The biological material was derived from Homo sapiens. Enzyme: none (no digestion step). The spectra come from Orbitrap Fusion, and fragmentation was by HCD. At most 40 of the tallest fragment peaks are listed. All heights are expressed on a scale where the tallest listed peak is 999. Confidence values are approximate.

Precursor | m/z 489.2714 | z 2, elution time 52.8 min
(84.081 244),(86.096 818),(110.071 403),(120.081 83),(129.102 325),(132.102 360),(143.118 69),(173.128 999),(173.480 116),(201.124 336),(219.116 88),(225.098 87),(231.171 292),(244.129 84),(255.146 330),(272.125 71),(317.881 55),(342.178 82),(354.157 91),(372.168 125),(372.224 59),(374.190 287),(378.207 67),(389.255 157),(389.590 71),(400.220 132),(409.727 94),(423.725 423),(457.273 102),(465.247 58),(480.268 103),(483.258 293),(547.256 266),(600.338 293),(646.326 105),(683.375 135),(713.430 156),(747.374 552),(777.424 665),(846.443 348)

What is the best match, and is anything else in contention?
SIKDGVM[Oxidation]VL
Certainty: 99%

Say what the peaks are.
immonium K-NH3 84.081 | immonium L/I 86.096 | y1 132.102 | a2 173.128 | b2 201.124 | y2 231.171 | internal KD 244.129 | internal DGV 272.125 | b7²⁺ 374.190 | y3 378.207 | internal KDGV 400.220 | b8²⁺ 423.725 | prec-CH4SO²⁺ 457.273 | prec-H2O²⁺ 480.268 | b5-H2O 483.258 | b6 600.338 | b7-CH4SO 683.375 | b7 747.374 | y7 777.424 | b8 846.443